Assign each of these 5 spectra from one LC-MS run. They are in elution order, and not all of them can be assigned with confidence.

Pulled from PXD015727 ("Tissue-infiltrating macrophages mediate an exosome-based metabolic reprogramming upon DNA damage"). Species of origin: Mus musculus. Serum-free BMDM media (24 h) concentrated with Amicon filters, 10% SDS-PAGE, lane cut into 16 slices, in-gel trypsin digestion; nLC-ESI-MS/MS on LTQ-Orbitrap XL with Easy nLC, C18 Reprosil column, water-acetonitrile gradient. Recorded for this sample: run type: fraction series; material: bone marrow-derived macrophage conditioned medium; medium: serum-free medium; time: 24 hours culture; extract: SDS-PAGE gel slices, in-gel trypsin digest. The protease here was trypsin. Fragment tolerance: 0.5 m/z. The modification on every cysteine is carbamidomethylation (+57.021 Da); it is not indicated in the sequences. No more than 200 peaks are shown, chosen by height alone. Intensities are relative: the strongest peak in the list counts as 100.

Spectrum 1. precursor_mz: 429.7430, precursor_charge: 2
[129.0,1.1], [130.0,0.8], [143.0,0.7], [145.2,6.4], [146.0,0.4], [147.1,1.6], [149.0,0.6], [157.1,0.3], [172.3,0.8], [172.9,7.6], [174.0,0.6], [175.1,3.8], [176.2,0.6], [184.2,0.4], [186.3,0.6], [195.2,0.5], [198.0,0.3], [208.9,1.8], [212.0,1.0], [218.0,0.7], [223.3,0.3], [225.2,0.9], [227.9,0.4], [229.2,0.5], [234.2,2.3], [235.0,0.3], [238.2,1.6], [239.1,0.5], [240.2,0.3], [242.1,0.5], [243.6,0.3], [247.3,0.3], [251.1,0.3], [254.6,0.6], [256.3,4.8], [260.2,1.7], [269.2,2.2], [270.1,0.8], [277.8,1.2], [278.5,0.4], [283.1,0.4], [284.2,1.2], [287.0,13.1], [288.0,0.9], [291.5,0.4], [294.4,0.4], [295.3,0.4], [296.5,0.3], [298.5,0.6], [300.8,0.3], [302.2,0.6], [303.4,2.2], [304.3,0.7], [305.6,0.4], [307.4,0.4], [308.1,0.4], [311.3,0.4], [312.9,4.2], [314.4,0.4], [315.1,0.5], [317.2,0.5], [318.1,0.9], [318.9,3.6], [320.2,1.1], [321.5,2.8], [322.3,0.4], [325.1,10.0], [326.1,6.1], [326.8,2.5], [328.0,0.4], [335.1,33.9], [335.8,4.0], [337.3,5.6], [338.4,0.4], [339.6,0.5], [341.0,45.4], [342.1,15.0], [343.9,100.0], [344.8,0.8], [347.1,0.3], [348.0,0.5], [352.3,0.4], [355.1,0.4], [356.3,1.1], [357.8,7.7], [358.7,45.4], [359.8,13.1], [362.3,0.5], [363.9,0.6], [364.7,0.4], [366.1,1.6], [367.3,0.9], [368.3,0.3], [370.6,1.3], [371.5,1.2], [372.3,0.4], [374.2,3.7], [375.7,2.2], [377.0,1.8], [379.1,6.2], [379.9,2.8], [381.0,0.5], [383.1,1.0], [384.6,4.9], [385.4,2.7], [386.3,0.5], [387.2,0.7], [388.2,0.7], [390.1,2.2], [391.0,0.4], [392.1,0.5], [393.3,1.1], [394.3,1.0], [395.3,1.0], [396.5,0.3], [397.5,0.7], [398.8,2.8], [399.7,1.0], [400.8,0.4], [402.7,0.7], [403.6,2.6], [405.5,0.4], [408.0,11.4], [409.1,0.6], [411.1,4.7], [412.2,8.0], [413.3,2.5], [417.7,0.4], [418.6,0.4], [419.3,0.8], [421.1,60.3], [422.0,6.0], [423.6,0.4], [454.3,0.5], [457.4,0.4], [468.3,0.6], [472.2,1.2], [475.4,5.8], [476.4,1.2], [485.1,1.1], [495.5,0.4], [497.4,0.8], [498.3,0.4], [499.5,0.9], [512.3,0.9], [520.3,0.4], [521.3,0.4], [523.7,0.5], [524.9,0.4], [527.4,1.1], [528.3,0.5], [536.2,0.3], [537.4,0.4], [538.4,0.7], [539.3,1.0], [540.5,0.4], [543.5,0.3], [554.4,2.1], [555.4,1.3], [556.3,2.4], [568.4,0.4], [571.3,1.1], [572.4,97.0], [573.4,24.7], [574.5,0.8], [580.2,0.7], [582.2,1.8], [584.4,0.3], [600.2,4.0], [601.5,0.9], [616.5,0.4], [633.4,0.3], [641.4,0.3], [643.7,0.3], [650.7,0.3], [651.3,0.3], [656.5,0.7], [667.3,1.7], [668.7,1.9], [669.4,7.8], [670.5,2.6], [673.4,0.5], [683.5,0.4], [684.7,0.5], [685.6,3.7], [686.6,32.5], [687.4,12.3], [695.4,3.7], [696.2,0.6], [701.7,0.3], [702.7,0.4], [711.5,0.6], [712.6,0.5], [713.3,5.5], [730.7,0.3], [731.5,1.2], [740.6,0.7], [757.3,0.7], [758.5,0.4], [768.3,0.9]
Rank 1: TANPTAKR (confidence 99%)
Mass error: -0.5 ppm
Bond coverage: 6 of 7
Fragment ions:
  343.9 y6^2
  572.4 y5
  421.1 prec-18^2
  686.6 y6
  573.4 y5 M+1
  287.0 y5^2 or b3
  687.4 y6 M+1
  669.4 y6-17
  145.2 a2
  475.4 y4
  175.1 y1
  374.2 y3
  670.5 y6-17 M+1
  556.3 b6
  303.4 y2
  269.2 b3-18
  554.4 y5-18
  476.4 y4 M+1

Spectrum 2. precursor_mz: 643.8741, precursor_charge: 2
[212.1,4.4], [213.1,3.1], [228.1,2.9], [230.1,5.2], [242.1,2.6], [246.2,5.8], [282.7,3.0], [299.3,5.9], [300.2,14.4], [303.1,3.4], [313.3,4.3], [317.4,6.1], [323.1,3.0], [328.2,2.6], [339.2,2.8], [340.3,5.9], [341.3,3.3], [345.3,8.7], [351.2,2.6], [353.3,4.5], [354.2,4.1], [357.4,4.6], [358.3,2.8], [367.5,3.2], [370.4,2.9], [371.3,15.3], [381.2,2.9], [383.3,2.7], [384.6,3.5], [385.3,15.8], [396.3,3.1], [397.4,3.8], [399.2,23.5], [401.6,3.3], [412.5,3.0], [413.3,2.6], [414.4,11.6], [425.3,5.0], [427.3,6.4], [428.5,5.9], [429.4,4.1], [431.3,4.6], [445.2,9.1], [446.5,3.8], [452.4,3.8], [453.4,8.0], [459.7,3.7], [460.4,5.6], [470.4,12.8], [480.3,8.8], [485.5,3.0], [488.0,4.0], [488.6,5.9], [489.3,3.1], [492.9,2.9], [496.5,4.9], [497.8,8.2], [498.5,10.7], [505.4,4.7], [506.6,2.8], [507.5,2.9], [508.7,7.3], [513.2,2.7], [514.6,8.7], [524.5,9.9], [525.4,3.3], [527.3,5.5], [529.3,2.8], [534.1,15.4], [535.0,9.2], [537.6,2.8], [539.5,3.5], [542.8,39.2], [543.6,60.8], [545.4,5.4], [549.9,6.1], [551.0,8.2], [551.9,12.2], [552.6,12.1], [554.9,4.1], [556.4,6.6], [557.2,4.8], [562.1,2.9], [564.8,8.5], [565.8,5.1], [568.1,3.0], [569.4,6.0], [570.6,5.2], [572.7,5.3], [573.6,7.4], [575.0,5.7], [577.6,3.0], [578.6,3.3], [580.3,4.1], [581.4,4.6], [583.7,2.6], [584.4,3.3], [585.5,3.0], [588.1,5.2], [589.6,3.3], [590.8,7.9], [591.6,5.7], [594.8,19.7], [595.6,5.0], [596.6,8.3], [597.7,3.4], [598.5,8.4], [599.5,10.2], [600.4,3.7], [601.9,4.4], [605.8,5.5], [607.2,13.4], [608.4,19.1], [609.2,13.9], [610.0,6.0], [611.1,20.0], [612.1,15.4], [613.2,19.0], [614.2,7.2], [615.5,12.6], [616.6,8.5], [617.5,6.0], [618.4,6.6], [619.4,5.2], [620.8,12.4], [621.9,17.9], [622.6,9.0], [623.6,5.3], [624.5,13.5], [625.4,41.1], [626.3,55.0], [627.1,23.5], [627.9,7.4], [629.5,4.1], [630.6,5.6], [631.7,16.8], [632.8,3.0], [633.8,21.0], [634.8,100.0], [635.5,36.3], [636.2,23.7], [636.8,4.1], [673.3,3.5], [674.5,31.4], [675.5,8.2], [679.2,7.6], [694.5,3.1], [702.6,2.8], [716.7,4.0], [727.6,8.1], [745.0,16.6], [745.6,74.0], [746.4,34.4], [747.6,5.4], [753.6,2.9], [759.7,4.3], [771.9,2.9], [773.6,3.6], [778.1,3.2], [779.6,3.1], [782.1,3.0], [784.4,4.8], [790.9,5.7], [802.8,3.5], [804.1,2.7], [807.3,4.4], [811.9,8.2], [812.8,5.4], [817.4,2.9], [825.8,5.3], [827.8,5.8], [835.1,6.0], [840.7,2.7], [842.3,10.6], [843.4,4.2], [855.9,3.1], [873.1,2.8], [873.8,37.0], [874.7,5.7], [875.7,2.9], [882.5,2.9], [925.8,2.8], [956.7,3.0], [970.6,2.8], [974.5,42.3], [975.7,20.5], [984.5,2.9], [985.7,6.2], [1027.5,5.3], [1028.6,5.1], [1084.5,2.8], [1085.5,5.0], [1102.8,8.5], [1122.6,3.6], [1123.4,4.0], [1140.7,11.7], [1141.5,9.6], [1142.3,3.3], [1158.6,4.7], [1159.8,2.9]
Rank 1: ALQTKATQQGLK (confidence 99%)
Mass error: -1.4 ppm
Bond coverage: 10 of 11
Fragment ions:
  634.8 prec-18^2
  745.6 y7
  974.5 y9
  873.8 y8
  746.4 y7 M+1
  674.5 y6
  608.4 y11^2
  613.2 b6
  300.2 y3-17
  551.9 y10^2
  1140.7 b11
  414.4 b4
  842.3 b8
  524.5 b5-18
  1141.5 b11 M+1
  445.2 y4
  1102.8 y10
  675.5 y6 M+1
  614.2 b6 M+1
  874.7 y8 M+1
  1027.5 b10
  843.4 b8 M+1
  970.6 b9

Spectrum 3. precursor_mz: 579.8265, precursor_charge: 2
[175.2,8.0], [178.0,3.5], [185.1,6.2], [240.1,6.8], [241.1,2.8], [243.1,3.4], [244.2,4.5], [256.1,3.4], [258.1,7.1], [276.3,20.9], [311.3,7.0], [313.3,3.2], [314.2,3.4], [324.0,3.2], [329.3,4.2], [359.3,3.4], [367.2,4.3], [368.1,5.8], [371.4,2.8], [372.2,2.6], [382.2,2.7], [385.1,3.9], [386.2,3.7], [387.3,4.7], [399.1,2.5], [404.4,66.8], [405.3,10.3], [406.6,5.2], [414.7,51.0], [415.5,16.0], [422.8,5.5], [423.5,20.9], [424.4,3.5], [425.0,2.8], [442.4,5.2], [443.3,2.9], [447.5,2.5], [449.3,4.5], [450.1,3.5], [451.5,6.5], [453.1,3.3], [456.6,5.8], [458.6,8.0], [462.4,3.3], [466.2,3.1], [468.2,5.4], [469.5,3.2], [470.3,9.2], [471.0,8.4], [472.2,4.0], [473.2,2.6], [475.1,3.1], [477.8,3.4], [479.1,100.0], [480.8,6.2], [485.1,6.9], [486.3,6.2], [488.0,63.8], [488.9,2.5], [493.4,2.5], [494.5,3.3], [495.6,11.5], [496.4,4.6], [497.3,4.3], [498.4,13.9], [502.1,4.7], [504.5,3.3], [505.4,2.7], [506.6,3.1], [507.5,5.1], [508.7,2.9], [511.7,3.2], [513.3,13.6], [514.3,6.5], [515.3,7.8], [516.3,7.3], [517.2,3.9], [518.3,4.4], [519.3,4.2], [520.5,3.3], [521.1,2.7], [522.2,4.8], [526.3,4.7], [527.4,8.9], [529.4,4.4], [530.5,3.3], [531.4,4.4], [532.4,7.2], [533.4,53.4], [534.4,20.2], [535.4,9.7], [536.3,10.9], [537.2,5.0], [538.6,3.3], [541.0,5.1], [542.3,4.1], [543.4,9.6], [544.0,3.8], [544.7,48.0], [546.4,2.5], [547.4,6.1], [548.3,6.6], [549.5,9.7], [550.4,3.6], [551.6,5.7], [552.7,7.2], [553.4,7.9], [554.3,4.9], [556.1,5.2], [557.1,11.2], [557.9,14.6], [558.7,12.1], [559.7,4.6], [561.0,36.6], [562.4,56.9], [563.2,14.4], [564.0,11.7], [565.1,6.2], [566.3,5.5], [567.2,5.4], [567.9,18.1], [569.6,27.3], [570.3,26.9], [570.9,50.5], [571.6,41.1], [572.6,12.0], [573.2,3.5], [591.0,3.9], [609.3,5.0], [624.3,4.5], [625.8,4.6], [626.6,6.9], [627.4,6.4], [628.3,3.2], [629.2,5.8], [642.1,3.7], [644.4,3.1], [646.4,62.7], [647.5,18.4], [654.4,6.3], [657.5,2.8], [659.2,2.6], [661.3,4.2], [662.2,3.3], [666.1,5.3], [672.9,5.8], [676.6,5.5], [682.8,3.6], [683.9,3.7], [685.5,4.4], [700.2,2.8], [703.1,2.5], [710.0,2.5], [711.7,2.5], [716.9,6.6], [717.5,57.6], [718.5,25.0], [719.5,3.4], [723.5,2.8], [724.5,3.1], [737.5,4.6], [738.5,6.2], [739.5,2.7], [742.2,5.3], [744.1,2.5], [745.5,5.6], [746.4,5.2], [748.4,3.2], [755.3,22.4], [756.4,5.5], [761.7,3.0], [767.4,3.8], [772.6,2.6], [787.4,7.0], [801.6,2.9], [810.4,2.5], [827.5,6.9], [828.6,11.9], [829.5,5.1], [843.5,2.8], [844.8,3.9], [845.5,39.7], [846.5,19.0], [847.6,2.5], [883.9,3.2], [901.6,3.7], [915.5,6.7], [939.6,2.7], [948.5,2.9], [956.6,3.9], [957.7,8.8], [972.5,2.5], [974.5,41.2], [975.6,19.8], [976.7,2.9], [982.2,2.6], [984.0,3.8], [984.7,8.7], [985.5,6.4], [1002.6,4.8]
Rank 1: ALEQALEKTR (confidence 99%)
Mass error: -1.7 ppm
Bond coverage: 9 of 9
Fragment ions:
  404.4 y3
  488.0 y8^2
  646.4 y5
  717.5 y6
  533.4 y4
  570.9 prec-18^2
  544.7 y9^2
  974.5 y8
  845.5 y7
  718.5 y6 M+1
  755.3 b7
  423.5 y7^2
  276.3 y2
  534.4 y4 M+1
  975.6 y8 M+1
  846.5 y7 M+1
  647.5 y5 M+1
  513.3 b5
  405.3 y3 M+1
  984.7 b9
  175.2 y1
  985.5 b9 M+1
  756.4 b7 M+1
  314.2 b3

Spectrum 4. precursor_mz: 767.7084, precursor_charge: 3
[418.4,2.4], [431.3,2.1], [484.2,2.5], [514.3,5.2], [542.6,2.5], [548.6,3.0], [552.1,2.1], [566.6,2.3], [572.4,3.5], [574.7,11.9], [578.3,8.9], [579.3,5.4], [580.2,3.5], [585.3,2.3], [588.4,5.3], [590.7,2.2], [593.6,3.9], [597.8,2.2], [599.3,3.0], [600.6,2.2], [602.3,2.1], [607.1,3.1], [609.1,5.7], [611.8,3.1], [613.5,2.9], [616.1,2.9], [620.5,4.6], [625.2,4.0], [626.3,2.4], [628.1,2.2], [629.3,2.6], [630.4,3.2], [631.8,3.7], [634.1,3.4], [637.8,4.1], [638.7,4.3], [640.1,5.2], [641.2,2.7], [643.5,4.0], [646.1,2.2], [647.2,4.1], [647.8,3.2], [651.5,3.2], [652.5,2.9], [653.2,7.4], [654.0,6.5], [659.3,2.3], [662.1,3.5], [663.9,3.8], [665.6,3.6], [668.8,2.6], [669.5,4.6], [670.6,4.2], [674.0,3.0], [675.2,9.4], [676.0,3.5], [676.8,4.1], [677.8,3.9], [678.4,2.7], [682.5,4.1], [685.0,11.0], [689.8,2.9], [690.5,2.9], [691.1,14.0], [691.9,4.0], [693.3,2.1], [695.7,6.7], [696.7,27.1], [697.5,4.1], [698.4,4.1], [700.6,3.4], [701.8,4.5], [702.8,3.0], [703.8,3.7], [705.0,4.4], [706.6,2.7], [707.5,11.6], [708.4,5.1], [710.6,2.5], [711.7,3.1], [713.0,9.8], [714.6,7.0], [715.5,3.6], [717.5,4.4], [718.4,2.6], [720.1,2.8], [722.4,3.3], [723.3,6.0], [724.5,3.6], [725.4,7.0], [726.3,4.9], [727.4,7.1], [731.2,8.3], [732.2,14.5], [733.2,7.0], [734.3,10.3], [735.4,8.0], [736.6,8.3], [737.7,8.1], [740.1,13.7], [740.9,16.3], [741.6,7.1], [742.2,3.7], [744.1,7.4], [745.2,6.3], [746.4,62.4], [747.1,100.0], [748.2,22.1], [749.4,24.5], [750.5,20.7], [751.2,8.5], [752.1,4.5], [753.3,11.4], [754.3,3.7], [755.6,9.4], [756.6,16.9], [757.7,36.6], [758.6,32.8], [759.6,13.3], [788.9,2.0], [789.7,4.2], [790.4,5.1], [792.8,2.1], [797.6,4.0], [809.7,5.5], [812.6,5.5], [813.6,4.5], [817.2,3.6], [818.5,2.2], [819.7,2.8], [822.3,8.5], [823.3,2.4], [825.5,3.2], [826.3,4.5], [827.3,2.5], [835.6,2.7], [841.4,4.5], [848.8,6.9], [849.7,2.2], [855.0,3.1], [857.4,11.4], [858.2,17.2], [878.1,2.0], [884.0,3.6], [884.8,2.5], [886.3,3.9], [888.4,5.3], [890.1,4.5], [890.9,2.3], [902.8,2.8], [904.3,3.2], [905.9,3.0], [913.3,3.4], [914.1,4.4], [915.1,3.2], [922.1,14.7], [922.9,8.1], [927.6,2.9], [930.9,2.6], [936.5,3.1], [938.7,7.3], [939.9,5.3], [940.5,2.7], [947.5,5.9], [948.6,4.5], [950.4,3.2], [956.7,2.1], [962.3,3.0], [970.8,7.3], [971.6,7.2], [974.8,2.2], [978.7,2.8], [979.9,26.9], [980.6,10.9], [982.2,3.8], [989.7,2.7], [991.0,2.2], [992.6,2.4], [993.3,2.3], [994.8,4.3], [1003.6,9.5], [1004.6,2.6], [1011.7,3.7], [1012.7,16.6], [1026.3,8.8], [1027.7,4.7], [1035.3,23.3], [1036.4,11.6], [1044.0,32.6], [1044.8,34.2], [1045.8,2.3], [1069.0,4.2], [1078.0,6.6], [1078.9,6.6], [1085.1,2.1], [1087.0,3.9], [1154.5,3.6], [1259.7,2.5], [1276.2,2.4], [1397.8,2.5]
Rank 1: TLEDEAKTHEAQIQEM(+15.99)RQK (confidence 99%)
Mass error: -1.4 ppm
Bond coverage: 8 of 18
Fragment ions:
  757.7 y12^2
  1044.0 y17^2
  696.7 y17^3
  979.9 y16^2
  922.1 y15^2
  574.7 y9^2
  707.5 y5 or y11^2
  857.4 y14^2
  734.3 y18^3 or b13^2
  578.3 y4
  822.3 y13^2
  1154.5 b10
  659.3 b6

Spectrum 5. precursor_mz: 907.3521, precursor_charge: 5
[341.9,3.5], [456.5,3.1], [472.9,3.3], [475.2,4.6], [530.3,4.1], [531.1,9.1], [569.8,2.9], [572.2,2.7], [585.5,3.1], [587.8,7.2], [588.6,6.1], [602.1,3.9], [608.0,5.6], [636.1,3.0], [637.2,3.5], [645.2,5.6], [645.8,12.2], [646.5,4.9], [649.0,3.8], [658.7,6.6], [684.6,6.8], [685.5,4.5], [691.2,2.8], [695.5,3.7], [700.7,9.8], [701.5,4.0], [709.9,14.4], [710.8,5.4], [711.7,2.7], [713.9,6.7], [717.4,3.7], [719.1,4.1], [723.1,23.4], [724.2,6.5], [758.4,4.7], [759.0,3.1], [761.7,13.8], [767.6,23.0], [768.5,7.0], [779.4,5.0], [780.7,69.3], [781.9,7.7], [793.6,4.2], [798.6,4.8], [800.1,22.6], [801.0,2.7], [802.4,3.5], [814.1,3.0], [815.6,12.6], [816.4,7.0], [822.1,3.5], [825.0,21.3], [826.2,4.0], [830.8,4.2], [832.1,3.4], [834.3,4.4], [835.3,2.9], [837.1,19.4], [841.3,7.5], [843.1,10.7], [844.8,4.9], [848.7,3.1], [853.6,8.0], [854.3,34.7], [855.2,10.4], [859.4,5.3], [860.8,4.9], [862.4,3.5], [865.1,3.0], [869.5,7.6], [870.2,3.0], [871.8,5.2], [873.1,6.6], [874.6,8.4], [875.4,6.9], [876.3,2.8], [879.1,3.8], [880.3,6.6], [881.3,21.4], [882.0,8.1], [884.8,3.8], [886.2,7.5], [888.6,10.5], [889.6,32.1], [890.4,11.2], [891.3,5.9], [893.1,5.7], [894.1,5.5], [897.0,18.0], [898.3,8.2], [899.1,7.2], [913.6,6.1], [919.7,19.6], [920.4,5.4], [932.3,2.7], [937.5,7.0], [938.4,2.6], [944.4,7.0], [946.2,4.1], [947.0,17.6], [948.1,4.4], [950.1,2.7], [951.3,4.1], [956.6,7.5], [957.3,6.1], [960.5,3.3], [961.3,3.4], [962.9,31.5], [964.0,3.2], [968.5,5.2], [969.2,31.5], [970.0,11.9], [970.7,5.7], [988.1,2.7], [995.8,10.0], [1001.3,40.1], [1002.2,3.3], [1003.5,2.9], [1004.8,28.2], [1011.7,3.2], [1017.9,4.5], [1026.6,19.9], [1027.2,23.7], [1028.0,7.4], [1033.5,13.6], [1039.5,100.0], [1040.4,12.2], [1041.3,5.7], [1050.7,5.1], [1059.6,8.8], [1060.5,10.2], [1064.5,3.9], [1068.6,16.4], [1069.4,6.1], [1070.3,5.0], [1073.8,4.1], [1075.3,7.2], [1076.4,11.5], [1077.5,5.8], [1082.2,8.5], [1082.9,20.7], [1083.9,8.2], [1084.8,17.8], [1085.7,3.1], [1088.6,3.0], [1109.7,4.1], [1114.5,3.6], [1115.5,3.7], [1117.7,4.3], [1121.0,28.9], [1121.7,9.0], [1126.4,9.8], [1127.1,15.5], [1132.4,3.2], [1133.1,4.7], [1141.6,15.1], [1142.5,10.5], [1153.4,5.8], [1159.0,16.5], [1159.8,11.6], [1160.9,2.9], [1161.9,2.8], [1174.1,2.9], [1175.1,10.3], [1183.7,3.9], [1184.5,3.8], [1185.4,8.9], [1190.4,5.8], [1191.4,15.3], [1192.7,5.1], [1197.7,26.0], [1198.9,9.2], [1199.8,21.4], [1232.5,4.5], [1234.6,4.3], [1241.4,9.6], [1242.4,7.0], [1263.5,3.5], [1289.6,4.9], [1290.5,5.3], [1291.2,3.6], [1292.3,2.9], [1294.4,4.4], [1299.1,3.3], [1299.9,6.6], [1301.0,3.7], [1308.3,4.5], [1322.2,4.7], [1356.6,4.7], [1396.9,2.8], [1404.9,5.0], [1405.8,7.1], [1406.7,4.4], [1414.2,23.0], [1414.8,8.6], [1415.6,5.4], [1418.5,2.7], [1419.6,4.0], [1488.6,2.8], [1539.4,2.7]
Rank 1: unassigned